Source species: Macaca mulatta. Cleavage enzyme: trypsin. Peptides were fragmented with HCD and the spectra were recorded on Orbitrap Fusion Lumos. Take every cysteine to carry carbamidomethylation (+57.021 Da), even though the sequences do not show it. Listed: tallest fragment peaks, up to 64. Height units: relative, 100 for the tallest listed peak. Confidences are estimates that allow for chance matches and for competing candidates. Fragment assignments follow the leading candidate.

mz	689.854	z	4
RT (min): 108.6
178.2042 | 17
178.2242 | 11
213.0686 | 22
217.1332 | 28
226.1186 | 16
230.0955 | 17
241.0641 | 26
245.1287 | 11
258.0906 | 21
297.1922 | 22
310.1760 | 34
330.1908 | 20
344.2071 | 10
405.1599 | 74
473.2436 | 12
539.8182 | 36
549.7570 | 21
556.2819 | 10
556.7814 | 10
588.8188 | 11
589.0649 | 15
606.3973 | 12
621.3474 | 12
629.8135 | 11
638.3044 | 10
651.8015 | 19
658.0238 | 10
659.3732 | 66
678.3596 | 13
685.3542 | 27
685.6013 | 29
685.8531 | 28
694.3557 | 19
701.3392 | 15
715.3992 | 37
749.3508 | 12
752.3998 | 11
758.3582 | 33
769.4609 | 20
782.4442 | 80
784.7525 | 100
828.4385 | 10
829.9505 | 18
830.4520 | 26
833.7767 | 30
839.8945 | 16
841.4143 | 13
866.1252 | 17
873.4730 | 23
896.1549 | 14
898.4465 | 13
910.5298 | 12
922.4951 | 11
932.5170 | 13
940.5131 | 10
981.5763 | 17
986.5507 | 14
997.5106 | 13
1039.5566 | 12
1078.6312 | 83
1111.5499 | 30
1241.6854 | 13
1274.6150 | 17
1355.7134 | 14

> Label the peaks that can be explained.
- 310.1760: y2+ +YK
- 473.2436: y3+ +Y
- 782.4442: y6+ +PVL
- 910.5298: y7+ +K
- 981.5763: y8+ +A
- 1078.6312: y9+ +P
- 539.8182: y9++
- 1241.6854: y10+ +Y
- 621.3474: y10++
- 829.9505: y14++
- 752.3998: y19+++
- 784.7525: y20+++ +P
- 588.8188: y20++++
- 833.7767: y21+++ +F
- 866.1252: y22+++ +P
- 258.0906: b2+ +CP
- 405.1599: b3+ +F
- 549.7570: b9++
- 651.8015: b11++ +GF
- 701.3392: b12++ +V
- 758.3582: b13++ +N
- 839.8945: b14++ +Y
- 749.3508: b13-H2O++
- 230.0955: a2+
- 685.3542: parent-H2O++++
- 685.6013: parent-NH3++++
- 217.1332: int PF-CO
- 245.1287: int PF
- 297.1922: int PAK
- 606.3973: int PAKPVL
- 694.3557: int PLRPDN(+0.98)
- 589.0649: y20++++ isotope
- 685.8531: parent-NH3++++ isotope
- 830.4520: y14++ isotope

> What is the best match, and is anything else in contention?
CPFPLRPDN(+0.98)GFVNYPAKPVLYYK [0.90]